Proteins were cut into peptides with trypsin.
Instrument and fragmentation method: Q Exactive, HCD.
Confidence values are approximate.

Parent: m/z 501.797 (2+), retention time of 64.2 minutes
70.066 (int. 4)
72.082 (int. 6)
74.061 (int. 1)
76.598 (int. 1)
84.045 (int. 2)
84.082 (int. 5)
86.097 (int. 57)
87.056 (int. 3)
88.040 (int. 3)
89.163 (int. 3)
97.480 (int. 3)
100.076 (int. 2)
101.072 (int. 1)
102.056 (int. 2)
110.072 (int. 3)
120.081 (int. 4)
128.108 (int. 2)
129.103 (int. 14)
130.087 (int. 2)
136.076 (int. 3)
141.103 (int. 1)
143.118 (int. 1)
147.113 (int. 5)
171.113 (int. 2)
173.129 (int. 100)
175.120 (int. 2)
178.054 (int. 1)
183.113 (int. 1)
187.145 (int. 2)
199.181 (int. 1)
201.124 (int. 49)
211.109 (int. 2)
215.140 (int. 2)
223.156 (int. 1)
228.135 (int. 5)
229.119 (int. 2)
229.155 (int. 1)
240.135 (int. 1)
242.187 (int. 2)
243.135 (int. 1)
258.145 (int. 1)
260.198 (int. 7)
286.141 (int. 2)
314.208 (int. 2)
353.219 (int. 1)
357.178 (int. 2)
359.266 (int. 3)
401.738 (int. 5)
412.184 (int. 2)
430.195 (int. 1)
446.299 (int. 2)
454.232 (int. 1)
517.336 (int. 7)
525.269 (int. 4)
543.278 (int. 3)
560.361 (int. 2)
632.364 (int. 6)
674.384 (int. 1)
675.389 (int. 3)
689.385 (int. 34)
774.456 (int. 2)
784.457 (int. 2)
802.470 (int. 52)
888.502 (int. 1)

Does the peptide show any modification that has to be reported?
Modifications to report: none.

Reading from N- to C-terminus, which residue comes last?
It is lysine (K).

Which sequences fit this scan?
SILGDASVLK
Reliability: 99%

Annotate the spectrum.
72.082  imm. V
84.082  imm. K-NH3
86.097  imm. L/I
88.040  imm. D
129.103  y1-H2O
130.087  y1-NH3
143.118  internal LG-CO
147.113  y1
171.113  internal LG
173.129  a2
183.113  b2-H2O
201.124  b2
240.135  internal ASV-H2O
242.187  y2-H2O
258.145  internal ASV
260.198  y2
286.141  internal LGD
314.208  b3
353.219  b4-H2O
357.178  internal LGDA
359.266  y3
401.738  y8^2
446.299  y4
517.336  y5
632.364  y6
689.385  y7
784.457  y8-H2O
802.470  y8

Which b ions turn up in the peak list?
b2 and b3.

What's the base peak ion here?
The signal at m/z 173.129 is annotated a2: the first 2 residues (SI), charge 1+, minus CO.

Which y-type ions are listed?
y1, y2, y3, y4, y5, y6, y7 and y8.

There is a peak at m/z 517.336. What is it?
You are looking at y5 at m/z 517.336, which corresponds to the last 5 residues (ASVLK), charge 1+.